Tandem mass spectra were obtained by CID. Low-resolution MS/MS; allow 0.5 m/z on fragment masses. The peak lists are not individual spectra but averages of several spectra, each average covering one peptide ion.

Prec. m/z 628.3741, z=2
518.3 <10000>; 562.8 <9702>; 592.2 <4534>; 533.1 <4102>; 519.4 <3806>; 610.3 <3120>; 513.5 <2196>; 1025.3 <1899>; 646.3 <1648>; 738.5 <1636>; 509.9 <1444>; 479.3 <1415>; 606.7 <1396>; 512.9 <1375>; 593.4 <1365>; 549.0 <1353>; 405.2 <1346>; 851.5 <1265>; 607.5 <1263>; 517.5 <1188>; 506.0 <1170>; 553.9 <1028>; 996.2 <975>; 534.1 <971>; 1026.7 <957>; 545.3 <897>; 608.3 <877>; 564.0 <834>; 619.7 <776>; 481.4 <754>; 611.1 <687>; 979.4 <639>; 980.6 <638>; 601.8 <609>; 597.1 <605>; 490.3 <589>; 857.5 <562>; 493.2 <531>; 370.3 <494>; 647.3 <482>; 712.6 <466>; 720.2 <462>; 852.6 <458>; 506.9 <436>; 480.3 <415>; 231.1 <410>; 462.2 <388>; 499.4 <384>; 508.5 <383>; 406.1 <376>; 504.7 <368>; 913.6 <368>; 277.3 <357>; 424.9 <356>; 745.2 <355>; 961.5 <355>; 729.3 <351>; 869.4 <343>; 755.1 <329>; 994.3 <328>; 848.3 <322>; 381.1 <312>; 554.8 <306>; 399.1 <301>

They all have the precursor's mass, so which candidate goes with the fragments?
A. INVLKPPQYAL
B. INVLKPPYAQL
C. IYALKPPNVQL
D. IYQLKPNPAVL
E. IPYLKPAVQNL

D, sequence IYQLKPNPAVL. The b and y ions that match come to 1 for A, 2 for B, 5 for C, 15 for D and 3 for E.

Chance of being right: 0.99
Marked peaks: [(518.3, "b(4)"), (562.8, "b(10)^2"), (519.4, "b(4)+i"), (610.3, "y(6)"), (513.5, "y(5) or b(9)^2"), (1025.3, "b(9)"), (646.3, "b(5)"), (738.5, "y(7)"), (405.2, "b(3)"), (851.5, "y(8)"), (857.5, "b(7)"), (647.3, "b(5)+i"), (852.6, "y(8)+i"), (231.1, "y(2)"), (406.1, "b(3)+i"), (277.3, "b(2)"), (399.1, "y(4)")]